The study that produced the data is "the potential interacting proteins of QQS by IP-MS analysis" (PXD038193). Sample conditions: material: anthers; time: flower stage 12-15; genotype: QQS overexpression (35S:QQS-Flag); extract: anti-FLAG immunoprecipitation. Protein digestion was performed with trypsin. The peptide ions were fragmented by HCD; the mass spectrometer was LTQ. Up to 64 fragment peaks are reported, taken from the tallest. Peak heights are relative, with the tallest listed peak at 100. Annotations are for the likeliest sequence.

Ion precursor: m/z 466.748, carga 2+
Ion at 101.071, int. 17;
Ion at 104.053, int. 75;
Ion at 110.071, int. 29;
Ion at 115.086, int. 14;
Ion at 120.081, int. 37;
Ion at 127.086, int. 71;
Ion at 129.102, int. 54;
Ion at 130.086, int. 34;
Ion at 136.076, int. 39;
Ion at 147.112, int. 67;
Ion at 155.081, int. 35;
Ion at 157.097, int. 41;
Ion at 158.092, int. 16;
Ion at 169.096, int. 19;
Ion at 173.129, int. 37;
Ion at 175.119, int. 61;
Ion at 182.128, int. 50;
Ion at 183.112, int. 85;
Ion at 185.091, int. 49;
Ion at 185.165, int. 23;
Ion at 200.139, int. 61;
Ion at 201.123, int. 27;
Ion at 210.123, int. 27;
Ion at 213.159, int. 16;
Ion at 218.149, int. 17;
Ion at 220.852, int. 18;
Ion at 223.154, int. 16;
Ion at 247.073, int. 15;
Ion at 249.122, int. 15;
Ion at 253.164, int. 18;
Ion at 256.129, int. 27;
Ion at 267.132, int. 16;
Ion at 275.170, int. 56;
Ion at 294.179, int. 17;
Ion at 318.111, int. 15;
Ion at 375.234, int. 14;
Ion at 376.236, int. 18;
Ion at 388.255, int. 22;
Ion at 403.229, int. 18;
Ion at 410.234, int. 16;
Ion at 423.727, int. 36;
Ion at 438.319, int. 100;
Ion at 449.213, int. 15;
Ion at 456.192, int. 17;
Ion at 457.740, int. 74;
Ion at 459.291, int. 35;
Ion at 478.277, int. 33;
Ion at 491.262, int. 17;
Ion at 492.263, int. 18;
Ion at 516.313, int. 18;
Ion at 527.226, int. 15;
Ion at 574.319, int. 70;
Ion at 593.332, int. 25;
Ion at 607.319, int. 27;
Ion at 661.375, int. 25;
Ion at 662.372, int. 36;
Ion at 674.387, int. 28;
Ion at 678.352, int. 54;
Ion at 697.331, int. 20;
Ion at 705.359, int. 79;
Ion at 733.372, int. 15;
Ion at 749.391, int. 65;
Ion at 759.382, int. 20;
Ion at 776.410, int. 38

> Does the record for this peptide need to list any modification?
No, none.

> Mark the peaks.
y1 +K = 147.112; y2 +A = 218.149; y3 +G = 275.170; y4 +L = 388.255; y5 +A = 459.291; y6 +D = 574.319; y7 +M = 705.359; y1-H2O = 129.102; y1-NH3 = 130.086; y2-NH3 = 201.123; b2-H2O = 210.123; b4-H2O = 456.192; b5-H2O = 527.226; b7-H2O = 697.331; a1 = 101.071; a2 = 200.139; prec-H2O(2+) = 457.740; int. MDA = 318.111; imm(M) = 104.053

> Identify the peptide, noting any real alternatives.
  QVMDALGAK | very high
Probable co-eluting peptide: SPAAEGVFR, 2+, precursor 467.24. Ions: y1 = 175.119; b2 = 185.091; b3 = 256.129; y4 = 478.277; y5 = 607.319; y6 = 678.352; y7 = 749.391